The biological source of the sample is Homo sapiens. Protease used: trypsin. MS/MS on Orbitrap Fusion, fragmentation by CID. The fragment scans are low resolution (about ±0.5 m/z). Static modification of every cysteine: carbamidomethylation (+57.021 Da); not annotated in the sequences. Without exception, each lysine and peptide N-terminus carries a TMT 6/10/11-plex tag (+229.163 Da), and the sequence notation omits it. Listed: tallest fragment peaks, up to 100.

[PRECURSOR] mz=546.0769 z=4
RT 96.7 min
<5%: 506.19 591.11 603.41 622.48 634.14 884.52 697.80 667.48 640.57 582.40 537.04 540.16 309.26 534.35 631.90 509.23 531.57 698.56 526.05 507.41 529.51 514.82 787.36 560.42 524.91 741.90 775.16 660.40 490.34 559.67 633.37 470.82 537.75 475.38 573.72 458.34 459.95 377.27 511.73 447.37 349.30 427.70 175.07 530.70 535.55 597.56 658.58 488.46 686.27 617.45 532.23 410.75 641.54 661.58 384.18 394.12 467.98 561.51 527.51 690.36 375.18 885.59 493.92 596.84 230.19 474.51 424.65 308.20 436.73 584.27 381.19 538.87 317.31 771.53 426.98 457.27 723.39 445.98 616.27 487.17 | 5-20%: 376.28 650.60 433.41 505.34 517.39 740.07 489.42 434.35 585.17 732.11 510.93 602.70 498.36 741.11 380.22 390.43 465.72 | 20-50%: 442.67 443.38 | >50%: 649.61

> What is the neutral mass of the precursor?
Mass (neutral) 2180.278 Da, computed as (m/z − 1.00728) × 4.

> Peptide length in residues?
14 residues in total.

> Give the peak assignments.
y1+ at 376.28 | y2+ at 505.34 | y3+ at 633.37 | y5+ at 787.36 | y6+ at 884.52 | y6++ at 442.67 | b8++ at 649.61 | y1+ M+1 at 377.27 | y6+ M+1 at 885.59

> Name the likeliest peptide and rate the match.
LPSLGNKEPPGQEK
Probability correct: 99%